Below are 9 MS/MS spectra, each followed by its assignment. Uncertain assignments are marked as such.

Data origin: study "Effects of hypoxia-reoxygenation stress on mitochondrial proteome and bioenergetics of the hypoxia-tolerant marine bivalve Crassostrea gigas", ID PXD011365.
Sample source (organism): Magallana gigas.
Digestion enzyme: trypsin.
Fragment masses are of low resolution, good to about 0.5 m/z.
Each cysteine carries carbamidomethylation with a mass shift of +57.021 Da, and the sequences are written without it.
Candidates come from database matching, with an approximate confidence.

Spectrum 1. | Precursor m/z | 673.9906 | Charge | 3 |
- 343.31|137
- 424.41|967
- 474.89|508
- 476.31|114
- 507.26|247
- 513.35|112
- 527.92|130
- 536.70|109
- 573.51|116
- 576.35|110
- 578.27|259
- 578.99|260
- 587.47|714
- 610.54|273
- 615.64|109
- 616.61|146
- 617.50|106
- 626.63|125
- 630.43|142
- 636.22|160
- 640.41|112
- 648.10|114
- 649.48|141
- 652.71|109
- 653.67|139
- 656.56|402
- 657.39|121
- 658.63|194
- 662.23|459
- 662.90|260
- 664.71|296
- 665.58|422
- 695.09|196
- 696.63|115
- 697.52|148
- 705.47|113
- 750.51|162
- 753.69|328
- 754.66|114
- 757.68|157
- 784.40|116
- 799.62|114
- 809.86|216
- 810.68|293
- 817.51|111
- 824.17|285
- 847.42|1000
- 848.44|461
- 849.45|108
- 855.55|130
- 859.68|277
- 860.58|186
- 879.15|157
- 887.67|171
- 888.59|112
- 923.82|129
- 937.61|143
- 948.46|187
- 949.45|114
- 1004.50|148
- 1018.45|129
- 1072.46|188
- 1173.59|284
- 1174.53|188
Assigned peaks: y5 = 507.26 | y6 +E = 636.22 | y7 +N = 750.51 | y8 +P = 847.42 | y8^2 = 424.41 | y9 +T = 948.46 | y9^2 = 474.89 | y12^2 +YGF = 658.63 | b5 = 576.35 | b9 = 1072.46 | b9^2 = 536.70 | b10 +T = 1173.59 | b10^2 = 587.47 | b15^2 = 859.68 | b9-H2O^2 = 527.92 | y8+i = 848.44 | y9+i = 949.45 | b10+i = 1174.53
Interpretation: KQATFEYGFTPNEGFAGR - 0.90
Measured neutral mass: 2018.950 Da

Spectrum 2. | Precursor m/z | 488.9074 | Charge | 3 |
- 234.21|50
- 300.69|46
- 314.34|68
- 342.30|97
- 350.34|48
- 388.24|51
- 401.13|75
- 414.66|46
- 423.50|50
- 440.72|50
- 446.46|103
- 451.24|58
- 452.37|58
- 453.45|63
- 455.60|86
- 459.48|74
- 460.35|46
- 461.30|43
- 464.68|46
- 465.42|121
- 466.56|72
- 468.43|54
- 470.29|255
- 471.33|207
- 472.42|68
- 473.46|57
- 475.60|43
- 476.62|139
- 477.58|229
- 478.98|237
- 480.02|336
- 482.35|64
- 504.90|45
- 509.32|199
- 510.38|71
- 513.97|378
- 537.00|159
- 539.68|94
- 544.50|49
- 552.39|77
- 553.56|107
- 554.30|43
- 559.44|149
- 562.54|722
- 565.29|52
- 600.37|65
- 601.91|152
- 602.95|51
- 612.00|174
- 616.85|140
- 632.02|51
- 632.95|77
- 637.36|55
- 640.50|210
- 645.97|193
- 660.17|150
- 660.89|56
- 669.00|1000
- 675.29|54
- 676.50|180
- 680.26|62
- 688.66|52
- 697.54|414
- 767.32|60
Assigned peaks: y4 = 452.37 | y5 +G = 509.32 | y6 +Q = 637.36 | y9^2 +KEN = 504.90 | y10^2 +D = 562.54 | y11^2 +V = 612.00 | y12^2 +G = 640.50 | y13^2 +G = 669.00 | y13^3 = 446.46 | y14^2 +G = 697.54 | y14^3 = 465.42 | b5 = 342.30 | b10^2 = 478.98 | y5+i = 510.38
Interpretation: AGGGVDKENQGGTFK - 0.99
Measured neutral mass: 1463.700 Da

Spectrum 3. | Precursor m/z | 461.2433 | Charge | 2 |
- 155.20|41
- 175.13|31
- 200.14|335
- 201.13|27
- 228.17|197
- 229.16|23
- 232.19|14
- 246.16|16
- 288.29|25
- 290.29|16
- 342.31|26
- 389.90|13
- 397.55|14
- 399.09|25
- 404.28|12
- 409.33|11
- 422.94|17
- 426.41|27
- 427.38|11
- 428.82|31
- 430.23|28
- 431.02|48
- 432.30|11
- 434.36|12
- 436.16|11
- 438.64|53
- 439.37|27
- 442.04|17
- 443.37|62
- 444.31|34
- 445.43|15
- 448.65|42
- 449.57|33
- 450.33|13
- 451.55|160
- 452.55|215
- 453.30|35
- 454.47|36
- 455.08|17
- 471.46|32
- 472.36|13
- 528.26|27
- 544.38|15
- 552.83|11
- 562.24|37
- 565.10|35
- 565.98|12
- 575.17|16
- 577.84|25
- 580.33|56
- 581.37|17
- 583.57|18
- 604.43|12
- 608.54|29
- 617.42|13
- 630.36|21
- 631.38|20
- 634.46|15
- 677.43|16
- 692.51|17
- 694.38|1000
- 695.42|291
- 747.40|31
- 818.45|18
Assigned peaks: none
Interpretation: unassigned
Measured neutral mass: 920.472 Da

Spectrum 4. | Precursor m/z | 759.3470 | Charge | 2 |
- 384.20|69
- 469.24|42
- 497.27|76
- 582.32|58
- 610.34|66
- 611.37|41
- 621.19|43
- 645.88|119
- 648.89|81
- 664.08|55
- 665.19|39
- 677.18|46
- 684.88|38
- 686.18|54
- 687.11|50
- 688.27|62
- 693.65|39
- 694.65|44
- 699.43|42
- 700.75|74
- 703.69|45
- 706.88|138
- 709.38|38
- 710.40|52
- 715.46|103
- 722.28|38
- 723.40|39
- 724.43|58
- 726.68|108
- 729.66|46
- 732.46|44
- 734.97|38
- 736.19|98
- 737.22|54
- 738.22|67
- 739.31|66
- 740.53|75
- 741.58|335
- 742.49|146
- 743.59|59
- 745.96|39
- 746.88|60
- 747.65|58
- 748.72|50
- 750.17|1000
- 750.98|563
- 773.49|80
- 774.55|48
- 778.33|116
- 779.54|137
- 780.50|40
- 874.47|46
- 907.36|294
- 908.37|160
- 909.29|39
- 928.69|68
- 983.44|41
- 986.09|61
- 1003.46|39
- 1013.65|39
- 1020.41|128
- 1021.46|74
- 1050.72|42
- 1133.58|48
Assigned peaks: none
Interpretation: no confident match
Measured neutral mass: 1516.679 Da

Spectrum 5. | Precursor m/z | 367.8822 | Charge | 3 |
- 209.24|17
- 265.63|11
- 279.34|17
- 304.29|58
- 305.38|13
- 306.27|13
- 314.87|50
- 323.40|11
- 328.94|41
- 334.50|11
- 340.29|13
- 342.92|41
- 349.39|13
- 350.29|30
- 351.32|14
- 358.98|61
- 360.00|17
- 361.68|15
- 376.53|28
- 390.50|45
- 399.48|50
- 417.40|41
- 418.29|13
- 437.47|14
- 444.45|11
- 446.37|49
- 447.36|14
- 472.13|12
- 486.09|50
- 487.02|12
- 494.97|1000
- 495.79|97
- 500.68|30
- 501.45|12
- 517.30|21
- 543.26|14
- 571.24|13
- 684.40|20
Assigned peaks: y4 = 446.37 | y5 +A = 517.30 | b6^2 = 328.94 | y7-H2O^2 = 350.29 | y4+i = 447.36
Interpretation: REVSLADALK - 0.25
Measured neutral mass: 1100.625 Da

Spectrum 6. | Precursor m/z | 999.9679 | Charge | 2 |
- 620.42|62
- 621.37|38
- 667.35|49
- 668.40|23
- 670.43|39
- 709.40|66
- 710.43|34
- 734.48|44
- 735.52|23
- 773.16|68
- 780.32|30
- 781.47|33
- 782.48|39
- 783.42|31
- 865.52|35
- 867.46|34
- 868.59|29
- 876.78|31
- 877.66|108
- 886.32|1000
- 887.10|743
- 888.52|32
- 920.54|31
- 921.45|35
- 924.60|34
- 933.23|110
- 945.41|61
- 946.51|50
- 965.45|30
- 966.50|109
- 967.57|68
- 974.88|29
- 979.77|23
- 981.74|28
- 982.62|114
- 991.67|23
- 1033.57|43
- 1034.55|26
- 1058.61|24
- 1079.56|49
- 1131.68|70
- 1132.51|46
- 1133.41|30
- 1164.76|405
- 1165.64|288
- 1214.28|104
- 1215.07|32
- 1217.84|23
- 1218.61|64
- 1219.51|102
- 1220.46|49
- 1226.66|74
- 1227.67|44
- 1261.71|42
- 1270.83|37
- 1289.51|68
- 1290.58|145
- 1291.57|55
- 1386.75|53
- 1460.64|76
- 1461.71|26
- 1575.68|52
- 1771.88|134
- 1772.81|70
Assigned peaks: y5 = 667.35 | y6 +D = 782.48 | y7 +Y = 945.41 | y9 +SW = 1218.61 | y10 +A = 1289.51 | y15^2 = 886.32 | b7 = 709.40 | b8 +A = 780.32 | b9 +S = 867.46 | y5+i = 668.40 | b7+i = 710.43
Interpretation: VQPVDGIASWYDYENNK via the M+1 peak - 0.40; LDPTCSVFITMNPGYAGR - 0.25
The fragments do not clearly separate these candidates.
Measured neutral mass: 1997.921 Da (M+1 peak)

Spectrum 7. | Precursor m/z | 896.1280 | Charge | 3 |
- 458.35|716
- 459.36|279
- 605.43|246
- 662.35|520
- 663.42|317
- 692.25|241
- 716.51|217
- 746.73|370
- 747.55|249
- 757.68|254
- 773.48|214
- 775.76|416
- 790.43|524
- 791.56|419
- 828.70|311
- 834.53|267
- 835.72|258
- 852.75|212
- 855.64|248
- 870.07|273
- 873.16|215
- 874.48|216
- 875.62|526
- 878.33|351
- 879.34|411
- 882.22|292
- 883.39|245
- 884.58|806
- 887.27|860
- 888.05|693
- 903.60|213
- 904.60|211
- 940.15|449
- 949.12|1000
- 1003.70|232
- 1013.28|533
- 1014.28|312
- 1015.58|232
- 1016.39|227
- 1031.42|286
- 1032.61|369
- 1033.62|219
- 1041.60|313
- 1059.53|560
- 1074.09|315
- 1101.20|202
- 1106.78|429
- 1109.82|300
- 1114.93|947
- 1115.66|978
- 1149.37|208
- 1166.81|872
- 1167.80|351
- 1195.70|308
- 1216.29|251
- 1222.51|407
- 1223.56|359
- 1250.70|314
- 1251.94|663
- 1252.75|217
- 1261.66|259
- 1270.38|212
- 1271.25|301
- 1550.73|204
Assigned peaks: none
Interpretation: no peptide assigned
Measured neutral mass: 2685.362 Da

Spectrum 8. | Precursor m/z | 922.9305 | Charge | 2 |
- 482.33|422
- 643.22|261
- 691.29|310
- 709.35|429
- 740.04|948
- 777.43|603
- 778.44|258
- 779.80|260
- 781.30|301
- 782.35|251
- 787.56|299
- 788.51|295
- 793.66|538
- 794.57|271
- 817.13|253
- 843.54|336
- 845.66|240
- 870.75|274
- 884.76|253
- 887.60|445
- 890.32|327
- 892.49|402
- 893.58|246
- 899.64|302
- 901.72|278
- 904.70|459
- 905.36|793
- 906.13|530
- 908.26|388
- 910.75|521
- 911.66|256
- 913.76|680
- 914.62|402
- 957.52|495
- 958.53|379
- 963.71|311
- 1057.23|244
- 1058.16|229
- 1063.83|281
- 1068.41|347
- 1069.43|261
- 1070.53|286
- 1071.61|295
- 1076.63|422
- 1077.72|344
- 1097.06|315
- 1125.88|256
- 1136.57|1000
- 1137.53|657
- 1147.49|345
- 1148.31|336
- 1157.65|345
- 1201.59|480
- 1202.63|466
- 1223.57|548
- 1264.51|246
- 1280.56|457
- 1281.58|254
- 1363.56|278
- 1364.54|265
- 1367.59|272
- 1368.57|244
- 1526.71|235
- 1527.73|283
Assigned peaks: none
Interpretation: no reliable match
Measured neutral mass: 1843.846 Da

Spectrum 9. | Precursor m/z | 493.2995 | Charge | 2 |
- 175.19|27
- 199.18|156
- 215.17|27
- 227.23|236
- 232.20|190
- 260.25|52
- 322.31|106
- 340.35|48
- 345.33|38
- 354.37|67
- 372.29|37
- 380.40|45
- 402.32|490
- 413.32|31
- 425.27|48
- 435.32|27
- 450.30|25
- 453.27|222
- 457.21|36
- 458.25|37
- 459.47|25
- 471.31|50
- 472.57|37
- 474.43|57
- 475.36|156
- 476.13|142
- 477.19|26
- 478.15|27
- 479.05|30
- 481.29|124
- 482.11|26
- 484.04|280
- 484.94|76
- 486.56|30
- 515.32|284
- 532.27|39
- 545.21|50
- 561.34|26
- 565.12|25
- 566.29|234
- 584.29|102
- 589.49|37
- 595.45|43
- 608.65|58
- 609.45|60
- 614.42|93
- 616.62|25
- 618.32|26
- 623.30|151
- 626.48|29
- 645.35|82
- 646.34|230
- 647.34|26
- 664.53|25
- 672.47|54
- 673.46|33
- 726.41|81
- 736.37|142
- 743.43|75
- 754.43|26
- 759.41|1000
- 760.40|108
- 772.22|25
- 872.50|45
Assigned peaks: y2 +LK = 260.25 | y4 +VD = 474.43 | y6 +GD = 646.34 | y7 +L = 759.41 | y8 +L = 872.50 | b2 +IL = 227.23 | b3 +L = 340.35 | b7 = 726.41 | b3-H2O = 322.31 | a2 = 199.18 | y6+i = 647.34 | y7+i = 760.40
Interpretation: ILLGDVDLK - 0.95
Measured neutral mass: 984.584 Da